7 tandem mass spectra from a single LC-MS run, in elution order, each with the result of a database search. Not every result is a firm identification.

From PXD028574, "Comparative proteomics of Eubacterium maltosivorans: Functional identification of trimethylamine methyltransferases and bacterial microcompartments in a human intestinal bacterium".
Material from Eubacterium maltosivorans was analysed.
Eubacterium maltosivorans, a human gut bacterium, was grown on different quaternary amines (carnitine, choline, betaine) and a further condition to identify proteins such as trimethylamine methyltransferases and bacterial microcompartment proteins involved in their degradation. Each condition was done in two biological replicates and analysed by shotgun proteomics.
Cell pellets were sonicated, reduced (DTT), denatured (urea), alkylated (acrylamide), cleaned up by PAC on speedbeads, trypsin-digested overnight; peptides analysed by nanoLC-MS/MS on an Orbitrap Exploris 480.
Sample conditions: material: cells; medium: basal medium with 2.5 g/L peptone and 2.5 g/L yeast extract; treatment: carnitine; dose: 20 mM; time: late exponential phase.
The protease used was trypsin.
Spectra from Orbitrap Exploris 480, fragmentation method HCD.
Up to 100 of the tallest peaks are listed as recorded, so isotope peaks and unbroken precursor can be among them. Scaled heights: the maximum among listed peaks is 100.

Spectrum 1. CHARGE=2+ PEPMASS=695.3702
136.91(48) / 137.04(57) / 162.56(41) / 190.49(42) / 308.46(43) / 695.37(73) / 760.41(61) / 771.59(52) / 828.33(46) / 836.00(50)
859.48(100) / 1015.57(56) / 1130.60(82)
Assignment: MKDGVVLINC(+71.04)AR (35%); else something else (65%)
Precursor neutral mass: 1388.726 Da
Peaks accounted for: precursor^2 (695.37), y6 (760.41), y7 (859.48), y9 (1015.57), y10 (1130.60)

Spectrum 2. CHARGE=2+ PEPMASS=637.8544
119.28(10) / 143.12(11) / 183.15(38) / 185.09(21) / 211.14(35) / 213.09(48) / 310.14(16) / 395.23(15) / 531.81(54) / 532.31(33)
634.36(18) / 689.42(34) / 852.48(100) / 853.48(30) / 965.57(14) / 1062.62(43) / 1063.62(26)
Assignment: PDPIYGSVVVTK (90%)
Theoretical neutral mass: 1273.6918 Da | Mass error: +1.9 ppm | Bond coverage: 4 of 11 | Precursor neutral mass: 1273.694 Da
Peaks accounted for: internal PI-28 (183.15), a2 (185.09), internal PI (211.14), b2 (213.09), b3 (310.14), y10^2 (531.81), y10^2+i (532.31), y7 (689.42), y8 (852.48), y8+i (853.48), y9 (965.57), y10 (1062.62), y10+i (1063.62)

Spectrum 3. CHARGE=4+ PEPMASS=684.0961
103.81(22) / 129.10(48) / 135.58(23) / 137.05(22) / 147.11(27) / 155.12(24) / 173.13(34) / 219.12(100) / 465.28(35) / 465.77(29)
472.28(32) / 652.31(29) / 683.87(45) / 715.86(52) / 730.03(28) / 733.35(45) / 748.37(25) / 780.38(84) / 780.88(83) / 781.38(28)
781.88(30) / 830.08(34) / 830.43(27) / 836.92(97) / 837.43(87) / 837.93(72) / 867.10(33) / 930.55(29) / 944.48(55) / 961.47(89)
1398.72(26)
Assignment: TVKDMTGLDVIEINMHVDDVMTKK as its M+1 isotope (90%)
Theoretical neutral mass: 2731.3595 Da | Bond coverage: 6 of 23 | Precursor neutral mass: 2732.355 Da (M+1 peak)
Peaks accounted for: y1-18 (129.10), y1 (147.11), a2 (173.13), y12^2 (715.86), b7 (733.35), y13^2 (780.38), y13^2+i (780.88), y13^2+2i (781.38), y13^2+3i (781.88), y14^2 (836.92), y14^2+i (837.43), y14^2+2i (837.93), b9 (961.47), b13-17 (1398.72)

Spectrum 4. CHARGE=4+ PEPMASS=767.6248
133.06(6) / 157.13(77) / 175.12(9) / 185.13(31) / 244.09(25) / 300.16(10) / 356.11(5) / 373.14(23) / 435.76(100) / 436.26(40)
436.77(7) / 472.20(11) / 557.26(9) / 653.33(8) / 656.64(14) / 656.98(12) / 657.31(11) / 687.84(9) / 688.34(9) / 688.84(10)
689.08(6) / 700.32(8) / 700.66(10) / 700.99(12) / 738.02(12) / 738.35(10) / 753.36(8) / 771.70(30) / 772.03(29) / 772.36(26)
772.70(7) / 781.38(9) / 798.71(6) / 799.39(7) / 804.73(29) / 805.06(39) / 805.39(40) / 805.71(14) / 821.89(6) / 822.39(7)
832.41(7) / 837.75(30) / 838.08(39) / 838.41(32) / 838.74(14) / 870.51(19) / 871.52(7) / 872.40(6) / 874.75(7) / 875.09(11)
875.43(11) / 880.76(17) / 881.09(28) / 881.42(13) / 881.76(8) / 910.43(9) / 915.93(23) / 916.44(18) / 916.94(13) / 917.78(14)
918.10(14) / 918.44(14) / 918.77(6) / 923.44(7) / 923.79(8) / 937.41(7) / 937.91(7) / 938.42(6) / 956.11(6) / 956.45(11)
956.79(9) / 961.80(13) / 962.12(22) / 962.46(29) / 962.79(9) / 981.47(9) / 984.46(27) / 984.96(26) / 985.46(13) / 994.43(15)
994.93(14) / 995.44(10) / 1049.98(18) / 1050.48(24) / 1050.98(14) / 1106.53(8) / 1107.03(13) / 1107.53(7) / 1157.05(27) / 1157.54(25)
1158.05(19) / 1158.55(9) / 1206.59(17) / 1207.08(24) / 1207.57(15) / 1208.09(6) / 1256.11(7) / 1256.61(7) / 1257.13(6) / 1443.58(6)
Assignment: AIDQEVVTLMHSTHMGC(+71.04)ASDPESILRR (70%); else something else (30%)
Precursor neutral mass: 3066.470 Da
Peaks accounted for: a2 (157.13), y1 (175.12), b2 (185.13), internal DQ (244.09), b3 (300.16), internal DQE (373.14), y7^2 (435.76), y7^2+i (436.26), y7^2+2i (436.77), internal DQEV (472.20), b5 (557.26), y17^3 (656.64), y17^3+i (656.98), y12^2 (687.84), y12^2+i (688.34), y12^2+2i (688.84), y18^3 (700.32), y18^3+i (700.66), y19^3 (738.02), y19^3+i (738.35), y13^2 (753.36), y20^3 (771.70), y20^3+i (772.03), y20^3+2i (772.36), y20^3+3i (772.70), y21^3 (804.73), y21^3+i (805.06), y21^3+2i (805.39), y14^2 (821.89), y14^2+i (822.39), y22^3 (837.75), y22^3+i (838.08), y22^3+2i (838.41), y22^3+3i (838.74), y7 (870.51), y7+i (871.52), y15^2 (872.40), y23^3 (880.76), y23^3+i (881.09), y23^3+2i (881.42), y23^3+3i (881.76), y16^2 (915.93), y16^2+i (916.44), y16^2+2i (916.94), y24^3 (923.44), y25^3 (961.80), y25^3+i (962.12), y25^3+2i (962.46), y25^3+3i (962.79), y17^2 (984.46), y17^2+i (984.96), y17^2+2i (985.46), y18^2 (1049.98), y18^2+i (1050.48), y18^2+2i (1050.98), y19^2 (1106.53), y19^2+i (1107.03), y19^2+2i (1107.53), y20^2 (1157.05), y20^2+i (1157.54), y20^2+2i (1158.05), y20^2+3i (1158.55), y21^2 (1206.59), y21^2+i (1207.08), y21^2+2i (1207.57), y22^2 (1256.11), y22^2+i (1256.61), y22^2+2i (1257.13)

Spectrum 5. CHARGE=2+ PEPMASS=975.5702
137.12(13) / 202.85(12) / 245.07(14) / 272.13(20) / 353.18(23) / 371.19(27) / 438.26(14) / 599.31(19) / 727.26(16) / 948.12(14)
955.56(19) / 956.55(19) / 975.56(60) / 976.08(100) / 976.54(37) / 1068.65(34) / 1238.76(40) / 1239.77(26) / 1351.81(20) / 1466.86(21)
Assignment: EAAVIDLGIIAGQRPVVTK (90%)
Theoretical neutral mass: 1949.1310 Da | Mass error: -2.6 ppm | Bond coverage: 7 of 18 | Precursor neutral mass: 1949.126 Da
Peaks accounted for: b3 (272.13), b4-18 (353.18), b4 (371.19), b6 (599.31), y9 (955.56), y9+i (956.55), precursor^2 (975.56), y10 (1068.65), y12 (1238.76), y12+i (1239.77), y14 (1466.86)

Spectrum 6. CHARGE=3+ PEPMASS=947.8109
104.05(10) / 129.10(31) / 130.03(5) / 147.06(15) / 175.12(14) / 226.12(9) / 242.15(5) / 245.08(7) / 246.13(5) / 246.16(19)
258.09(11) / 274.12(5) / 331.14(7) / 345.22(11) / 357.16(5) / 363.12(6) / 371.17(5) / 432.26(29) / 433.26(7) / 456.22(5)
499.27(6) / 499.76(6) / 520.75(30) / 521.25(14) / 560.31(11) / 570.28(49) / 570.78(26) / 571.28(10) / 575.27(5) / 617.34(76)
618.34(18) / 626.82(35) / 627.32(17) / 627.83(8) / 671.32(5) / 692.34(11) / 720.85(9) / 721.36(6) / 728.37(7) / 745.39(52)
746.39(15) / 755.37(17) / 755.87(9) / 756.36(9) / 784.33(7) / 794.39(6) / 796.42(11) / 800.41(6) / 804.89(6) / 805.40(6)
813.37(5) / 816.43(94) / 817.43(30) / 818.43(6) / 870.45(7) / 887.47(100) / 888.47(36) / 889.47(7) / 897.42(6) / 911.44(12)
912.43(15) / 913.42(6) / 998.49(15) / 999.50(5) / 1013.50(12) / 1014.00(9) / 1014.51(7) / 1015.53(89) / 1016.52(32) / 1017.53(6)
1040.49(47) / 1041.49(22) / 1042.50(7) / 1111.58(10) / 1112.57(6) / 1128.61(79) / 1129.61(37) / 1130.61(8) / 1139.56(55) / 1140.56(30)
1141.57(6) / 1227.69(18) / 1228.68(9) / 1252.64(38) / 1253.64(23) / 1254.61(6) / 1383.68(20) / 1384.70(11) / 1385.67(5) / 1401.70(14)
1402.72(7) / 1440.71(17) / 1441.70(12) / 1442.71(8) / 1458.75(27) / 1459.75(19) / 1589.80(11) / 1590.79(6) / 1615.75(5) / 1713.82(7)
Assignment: AGVKPEDVDEVLMGC(+71.04)VLQAAQGQSVAR (75%); else something else (25%)
Precursor neutral mass: 2840.411 Da
Peaks accounted for: Imm-M (104.05), y1 (175.12), internal LQ (242.15), internal ED (245.08), internal C(+71.04)V-28 (246.13), y2 (246.16), internal C(+71.04)V (274.12), internal GC(+71.04)V (331.14), y3 (345.22), internal MGC(+71.04) (363.12), y4 (432.26), y4+i (433.26), b9^2 (456.22), y10-18^2 (499.27), b10^2 (520.75), b10^2+i (521.25), y5 (560.31), b11^2 (570.28), b11^2+i (570.78), b11^2+2i (571.28), y6 (617.34), y6+i (618.34), b12^2 (626.82), b12^2+i (627.32), b12^2+2i (627.83), b13^2 (692.34), b14^2 (720.85), b14^2+i (721.36), y7-17 (728.37), y7 (745.39), b8 (796.42), y8 (816.43), y8+i (817.43), y8+2i (818.43), y9-17 (870.45), y9 (887.47), y9+i (888.47), y9+2i (889.47), b9 (911.44), y10-17 (998.49), b19^2 (1013.50), b19^2+i (1014.00), b19^2+2i (1014.51), y10 (1015.53), y10+i (1016.52), y10+2i (1017.53), b10 (1040.49), b10+i (1041.49), b10+2i (1042.50), y11-17 (1111.58), y11 (1128.61), y11+i (1129.61), y11+2i (1130.61), b11 (1139.56), b11+i (1140.56), b11+2i (1141.57), b12 (1252.64), b12+i (1253.64), b13 (1383.68), y13-17 (1384.70), b14 (1440.71), b14+i (1441.70), b14+2i (1442.71), y14 (1458.75), y14+i (1459.75), y15 (1589.80), b16 (1713.82)

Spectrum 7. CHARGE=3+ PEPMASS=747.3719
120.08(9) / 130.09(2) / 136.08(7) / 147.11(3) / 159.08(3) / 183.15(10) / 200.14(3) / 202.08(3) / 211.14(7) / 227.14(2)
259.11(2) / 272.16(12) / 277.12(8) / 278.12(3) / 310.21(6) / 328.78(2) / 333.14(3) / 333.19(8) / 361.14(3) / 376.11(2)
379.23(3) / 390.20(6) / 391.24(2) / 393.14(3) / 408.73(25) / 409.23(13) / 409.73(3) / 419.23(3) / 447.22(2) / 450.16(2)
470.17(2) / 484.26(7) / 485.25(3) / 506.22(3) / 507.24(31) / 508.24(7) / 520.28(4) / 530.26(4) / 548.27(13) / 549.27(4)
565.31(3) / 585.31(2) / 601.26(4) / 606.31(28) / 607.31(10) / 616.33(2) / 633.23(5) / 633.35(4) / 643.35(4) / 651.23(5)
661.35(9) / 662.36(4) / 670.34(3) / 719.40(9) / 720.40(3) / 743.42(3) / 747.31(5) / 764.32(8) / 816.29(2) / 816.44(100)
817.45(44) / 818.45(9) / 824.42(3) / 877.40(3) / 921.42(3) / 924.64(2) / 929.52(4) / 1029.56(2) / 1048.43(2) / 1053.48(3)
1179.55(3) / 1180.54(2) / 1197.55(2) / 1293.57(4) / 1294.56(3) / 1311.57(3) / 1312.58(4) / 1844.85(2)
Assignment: TGLFEIYNDGSNLPIVC(+71.04)WK (90%)
Theoretical neutral mass: 2239.0983 Da | Mass error: -2.0 ppm | Bond coverage: 15 of 18 | Precursor neutral mass: 2239.094 Da
Peaks accounted for: Imm-F (120.08), y1-17 (130.09), Imm-Y (136.08), y1 (147.11), b2 (159.08), internal LP-28 (183.15), internal SN (202.08), internal LP (211.14), internal FE-18 (259.11), b3 (272.16), internal FE (277.12), internal YN (278.12), internal PIV (310.21), y2 (333.19), internal LFE (390.20), internal YND (393.14), y6^2 (408.73), y6^2+i (409.23), y6^2+2i (409.73), b4 (419.23), internal GLFE (447.22), internal YNDG (450.16), internal PIVC(+71.04) (484.26), y3 (507.24), y3+i (508.24), a5 (520.28), b5-18 (530.26), b5 (548.27), b5+i (549.27), y10-18^2 (585.31), y4 (606.31), y4+i (607.31), b6-18 (643.35), b6 (661.35), b6+i (662.36), y5 (719.40), y5+i (720.40), y6 (816.44), y6+i (817.45), y6+2i (818.45), b7 (824.42), b8-17 (921.42), y7 (929.52), b9 (1053.48), b11 (1197.55), b12-18 (1293.57), b12-18+i (1294.56), b12 (1311.57)